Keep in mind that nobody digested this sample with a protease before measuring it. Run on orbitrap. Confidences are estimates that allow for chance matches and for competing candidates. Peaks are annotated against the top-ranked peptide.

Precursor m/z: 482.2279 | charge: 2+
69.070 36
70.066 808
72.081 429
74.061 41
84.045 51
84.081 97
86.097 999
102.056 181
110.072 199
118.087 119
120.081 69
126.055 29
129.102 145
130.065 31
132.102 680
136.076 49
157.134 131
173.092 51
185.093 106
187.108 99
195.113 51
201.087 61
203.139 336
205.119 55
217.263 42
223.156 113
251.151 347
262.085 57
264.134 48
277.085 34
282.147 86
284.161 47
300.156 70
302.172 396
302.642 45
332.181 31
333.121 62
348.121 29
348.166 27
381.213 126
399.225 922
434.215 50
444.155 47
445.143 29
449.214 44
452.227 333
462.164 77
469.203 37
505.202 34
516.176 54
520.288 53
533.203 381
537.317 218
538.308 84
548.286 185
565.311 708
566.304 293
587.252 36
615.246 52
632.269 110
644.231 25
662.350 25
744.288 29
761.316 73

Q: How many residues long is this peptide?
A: The peptide is 9 residues long.

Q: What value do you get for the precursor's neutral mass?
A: Neutral mass: 962.441 Da; formula: (m/z − 1.00728) × 2.

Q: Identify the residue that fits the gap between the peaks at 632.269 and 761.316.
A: The gap amounts to 129.047; the matching residue is glutamate (E) at residue mass 129.043.

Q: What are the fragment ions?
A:
mz,ion
72.081,imm V
84.045,imm E-H2O
86.097,imm L/I
102.056,imm E
132.102,y1+
173.092,a2+
201.087,b2+
203.139,y2+
282.147,AVE-H2O internal
300.156,AVE internal
332.181,y3+
333.121,M[Oxidation]NA internal
348.121,b3+
444.155,b4-H2O+
445.143,b4-NH3+
462.164,b4+
469.203,b5-CH4SO+
516.176,b5-NH3+
533.203,b5+
615.246,b6-NH3+
632.269,b6+
744.288,b7-NH3+
761.316,b7+

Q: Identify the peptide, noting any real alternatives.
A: AEM[Oxidation]NAVEAI (prob. 99%)

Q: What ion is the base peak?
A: Ion imm L/I is the peak at m/z 86.097: the immonium ion of leucine or isoleucine.